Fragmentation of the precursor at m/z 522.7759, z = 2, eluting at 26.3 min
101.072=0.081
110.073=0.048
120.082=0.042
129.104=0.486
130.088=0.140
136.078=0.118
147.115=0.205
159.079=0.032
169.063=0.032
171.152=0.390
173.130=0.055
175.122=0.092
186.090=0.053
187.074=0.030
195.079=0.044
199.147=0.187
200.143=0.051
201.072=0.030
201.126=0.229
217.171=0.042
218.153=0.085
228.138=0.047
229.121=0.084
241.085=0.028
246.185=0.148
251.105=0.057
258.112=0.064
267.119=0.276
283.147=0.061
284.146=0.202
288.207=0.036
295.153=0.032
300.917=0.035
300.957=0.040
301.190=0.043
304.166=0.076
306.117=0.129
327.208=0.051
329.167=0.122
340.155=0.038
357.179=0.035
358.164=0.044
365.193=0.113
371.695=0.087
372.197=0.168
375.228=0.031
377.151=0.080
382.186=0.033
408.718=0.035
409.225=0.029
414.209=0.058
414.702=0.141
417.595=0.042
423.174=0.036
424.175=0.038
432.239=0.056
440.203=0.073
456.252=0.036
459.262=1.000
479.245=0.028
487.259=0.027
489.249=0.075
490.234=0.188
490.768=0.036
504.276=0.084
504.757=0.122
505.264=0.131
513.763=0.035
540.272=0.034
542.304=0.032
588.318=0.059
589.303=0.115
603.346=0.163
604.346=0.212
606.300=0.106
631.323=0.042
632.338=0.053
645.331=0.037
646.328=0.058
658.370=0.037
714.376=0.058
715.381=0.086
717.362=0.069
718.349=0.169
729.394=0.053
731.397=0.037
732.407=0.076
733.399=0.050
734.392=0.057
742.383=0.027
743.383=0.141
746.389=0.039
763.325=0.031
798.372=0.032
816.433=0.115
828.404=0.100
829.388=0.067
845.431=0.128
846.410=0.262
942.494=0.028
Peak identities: y1 (175.12) | y2 (304.17) | y4 (490.23) | y5 (589.30) | y5++ (295.15) | y6 (718.35) | y7 (846.41) | b2 (199.15) | b3 (327.21) | b4 (456.25) | y7-H2O (828.40) | y7-NH3 (829.39) | y7-H2O++ (414.70) | a2 (171.15) | Q immonium (101.07)
Hits:
1. VVQEVGQ[+0.9840]ER (95%)
Modified residues: deamidation on Q7 | Formula: C43H73N13O17 | Monoisotopic mass: 1043.5247 Da | Precursor mass error: +12.0 ppm | Share of listed intensity explained: 21% | Bonds covered: 6 of 8 | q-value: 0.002 | Order not fixed by the main ion series: G6-Q7

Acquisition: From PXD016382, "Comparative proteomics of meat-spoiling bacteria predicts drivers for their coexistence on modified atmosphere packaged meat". The sample: material: bacterial cells; medium: meat simulation medium; time: exponential growth phase. The peptides result from digestion with trypsin. Which instrument and fragmentation? Q Exactive HF-X and HCD.